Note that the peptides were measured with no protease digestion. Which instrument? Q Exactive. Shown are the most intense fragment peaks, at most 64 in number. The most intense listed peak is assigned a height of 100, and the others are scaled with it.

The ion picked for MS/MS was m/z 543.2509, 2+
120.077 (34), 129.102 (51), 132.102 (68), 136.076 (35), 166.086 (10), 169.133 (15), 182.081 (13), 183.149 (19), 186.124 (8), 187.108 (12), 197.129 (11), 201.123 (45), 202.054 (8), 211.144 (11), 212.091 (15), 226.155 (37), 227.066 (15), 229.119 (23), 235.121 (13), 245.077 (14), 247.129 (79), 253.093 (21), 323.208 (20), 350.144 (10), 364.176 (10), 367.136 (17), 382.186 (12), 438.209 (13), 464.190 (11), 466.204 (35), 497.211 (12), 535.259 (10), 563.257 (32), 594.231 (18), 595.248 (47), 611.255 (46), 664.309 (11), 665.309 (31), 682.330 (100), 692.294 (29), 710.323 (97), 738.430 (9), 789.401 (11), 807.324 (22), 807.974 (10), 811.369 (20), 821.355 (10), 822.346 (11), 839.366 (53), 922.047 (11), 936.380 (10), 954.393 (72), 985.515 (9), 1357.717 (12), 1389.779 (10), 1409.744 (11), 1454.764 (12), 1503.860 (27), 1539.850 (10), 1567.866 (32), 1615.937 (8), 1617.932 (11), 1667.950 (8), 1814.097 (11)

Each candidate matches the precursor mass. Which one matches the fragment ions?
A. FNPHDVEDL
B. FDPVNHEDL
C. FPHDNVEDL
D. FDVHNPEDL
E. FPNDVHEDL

Answer: C
Match counts for b and y ions: 6 for A, 5 for B, 8 for C, 5 for D and 5 for E.

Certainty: confident
Peak identities:
| m/z | ion |
|---|---|
| 132.102 | y1 |
| 247.129 | y2 |
| 382.186 | b3 |
| 497.211 | b4 |
| 611.255 | b5 |
| 710.323 | b6 |
| 839.366 | b7 |
| 954.393 | b8 |
| 229.119 | y2-18 |
| 364.176 | b3-18 |
| 594.231 | b5-17 |
| 821.355 | b7-18 |
| 822.346 | b7-17 |
| 936.380 | b8-18 |
| 682.330 | a6 |
| 811.369 | a7 |
| 350.144 | int PHD |
| 367.136 | int HDN |
| 464.190 | int PHDN |
| 466.204 | int HDNV |
| 563.257 | int PHDNV |
| 692.294 | int PHDNVE |